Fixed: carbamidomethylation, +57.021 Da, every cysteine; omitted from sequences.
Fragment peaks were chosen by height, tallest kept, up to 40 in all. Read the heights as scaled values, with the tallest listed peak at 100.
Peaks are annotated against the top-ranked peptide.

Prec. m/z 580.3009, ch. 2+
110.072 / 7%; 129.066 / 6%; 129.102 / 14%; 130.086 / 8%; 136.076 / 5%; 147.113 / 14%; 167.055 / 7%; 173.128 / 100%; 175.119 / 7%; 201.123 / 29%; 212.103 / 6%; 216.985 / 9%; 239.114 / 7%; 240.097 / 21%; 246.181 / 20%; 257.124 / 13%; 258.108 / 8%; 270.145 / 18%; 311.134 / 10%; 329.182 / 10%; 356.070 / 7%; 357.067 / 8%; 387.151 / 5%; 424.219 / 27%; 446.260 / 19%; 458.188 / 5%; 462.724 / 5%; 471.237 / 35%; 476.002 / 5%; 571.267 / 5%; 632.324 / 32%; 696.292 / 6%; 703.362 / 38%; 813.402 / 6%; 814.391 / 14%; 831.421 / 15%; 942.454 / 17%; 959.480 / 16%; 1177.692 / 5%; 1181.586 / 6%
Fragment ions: 129.066: internal AG, 129.102: y1-18, 130.086: y1-17, 147.113: y1, 173.128: a2, 201.123: b2, 240.097: internal AGE-18, 246.181: y2, 257.124: internal QQ, 258.108: internal AGE, 329.182: b3, 387.151: internal GEAE, 446.260: y4, 471.237: y9-18(2+), 632.324: y6, 703.362: y7, 813.402: y8-18, 814.391: y8-17, 831.421: y8, 942.454: y9-17, 959.480: y9
Peptide candidates:
- SIQQAGEAEVK, confident
Formula: C48H82N14O19
Mass error: -0.7 ppm
Order taken from the database: S1-I2, G6-E7, A8-E9

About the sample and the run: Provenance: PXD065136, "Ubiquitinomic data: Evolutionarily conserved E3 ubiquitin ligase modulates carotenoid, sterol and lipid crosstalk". Organism(s): Phaffia rhodozyma. Conditions of this sample: strain: CBS 6938; material: cells; time: 12 h culture; extract: K-ε-GG ubiquitin remnant peptide enrichment. Digestion enzyme: trypsin. The mass spectrometer used was Q Exactive HF-X, with HCD as the fragmentation method.